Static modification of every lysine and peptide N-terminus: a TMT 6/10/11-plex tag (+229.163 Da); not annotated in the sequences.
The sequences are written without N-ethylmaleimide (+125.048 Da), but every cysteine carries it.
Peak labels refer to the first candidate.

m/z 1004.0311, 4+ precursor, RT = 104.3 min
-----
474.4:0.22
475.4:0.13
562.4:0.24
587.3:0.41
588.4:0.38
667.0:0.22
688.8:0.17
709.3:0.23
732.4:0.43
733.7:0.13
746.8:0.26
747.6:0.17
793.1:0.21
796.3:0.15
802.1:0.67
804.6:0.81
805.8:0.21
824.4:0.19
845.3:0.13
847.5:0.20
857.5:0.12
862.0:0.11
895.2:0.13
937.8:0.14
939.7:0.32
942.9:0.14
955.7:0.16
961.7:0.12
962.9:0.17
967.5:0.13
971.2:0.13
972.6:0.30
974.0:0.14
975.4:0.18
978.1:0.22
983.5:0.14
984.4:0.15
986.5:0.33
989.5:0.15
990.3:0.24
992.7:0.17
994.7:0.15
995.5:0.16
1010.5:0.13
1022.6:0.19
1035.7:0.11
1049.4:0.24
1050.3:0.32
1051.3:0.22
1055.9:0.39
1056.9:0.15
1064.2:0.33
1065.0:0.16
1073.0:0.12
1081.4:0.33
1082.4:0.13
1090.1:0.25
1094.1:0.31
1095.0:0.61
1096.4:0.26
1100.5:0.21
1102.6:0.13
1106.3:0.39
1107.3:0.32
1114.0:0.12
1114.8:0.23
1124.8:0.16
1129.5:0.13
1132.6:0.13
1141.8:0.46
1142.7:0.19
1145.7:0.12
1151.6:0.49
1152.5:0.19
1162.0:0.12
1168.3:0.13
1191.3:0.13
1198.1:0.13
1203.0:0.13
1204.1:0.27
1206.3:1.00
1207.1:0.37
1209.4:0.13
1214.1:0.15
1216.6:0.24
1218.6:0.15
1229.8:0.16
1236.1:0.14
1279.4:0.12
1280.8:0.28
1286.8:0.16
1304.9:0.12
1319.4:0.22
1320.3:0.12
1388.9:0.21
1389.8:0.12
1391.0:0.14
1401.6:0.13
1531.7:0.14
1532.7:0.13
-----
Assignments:
  562.4 y2 +WK
  732.4 y4 +GI
  847.5 y5 +D
  994.7 y6 +F
  1081.4 y7 +S
  1218.6 y8 +H
  802.1 y12(2+)
  1064.2 y24(3+)
  709.3 b4
  824.4 b5 +D
  1022.6 b7 +VV
  1106.3 b15(2+)
  1141.8 b16(2+) +A
  1206.3 b17(2+) +E
  1319.4 b19(2+) +PE
  1151.6 b27(3+)
  804.6 b10(2+) or b17(3+)
  1082.4 y7+i
Proposed peptide: HLNDDVVKIDFEDVIAEPEGTHSFDGIWK [almost certain, 99%]
PTMs: only the fixed ones
Chemical formula: C174[13C]12H281N40[15N]3O55
Theoretical neutral mass: 4012.0827 Da
Bonds covered: 13 of 28
Protein match: Caveolin-1 (Cav1, P49817)
Position in protein: 58-86
Taxon: Mus musculus
Measured neutral mass: 4012.095 Da

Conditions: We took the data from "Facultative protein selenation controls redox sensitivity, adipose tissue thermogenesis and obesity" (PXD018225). The analysed material came from Mus musculus. Digest: trypsin. Mass spectrometer: LTQ Orbitrap Velos. Fragmentation method: CID. The fragment scans are low resolution (about ±0.5 m/z).